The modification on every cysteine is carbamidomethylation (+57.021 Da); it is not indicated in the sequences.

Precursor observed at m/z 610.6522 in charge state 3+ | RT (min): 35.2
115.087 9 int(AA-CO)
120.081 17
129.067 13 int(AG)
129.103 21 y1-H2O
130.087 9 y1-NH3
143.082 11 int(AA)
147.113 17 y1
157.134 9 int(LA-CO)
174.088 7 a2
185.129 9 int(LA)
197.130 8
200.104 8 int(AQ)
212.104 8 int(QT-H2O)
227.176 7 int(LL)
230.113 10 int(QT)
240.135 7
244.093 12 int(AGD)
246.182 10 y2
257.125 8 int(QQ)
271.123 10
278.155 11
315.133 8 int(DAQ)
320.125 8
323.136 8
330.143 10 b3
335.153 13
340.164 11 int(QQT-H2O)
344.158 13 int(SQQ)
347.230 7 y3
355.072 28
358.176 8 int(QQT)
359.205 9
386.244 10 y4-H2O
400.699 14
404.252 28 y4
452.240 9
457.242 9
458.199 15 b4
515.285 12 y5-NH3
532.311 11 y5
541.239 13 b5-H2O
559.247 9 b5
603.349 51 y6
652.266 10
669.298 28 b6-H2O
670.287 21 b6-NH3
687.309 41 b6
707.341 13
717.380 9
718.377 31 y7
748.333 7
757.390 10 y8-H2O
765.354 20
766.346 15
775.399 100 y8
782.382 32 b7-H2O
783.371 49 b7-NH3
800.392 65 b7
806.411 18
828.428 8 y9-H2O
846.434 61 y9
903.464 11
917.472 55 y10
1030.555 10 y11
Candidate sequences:
1. NSQQTQLLAAGDAQGTVK (99%)
Precursor mass error: +3.7 ppm | Source protein: Cytoplasmic dynein 2 intermediate chain 2 (DYNC2I2, Q96EX3) | Protein positions: 491-508 | Protein's organism: Homo sapiens | Order not fixed by the main ion series: N1-Q3

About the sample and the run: Sampled organism(s): Homo sapiens. Fragmentation was done with HCD.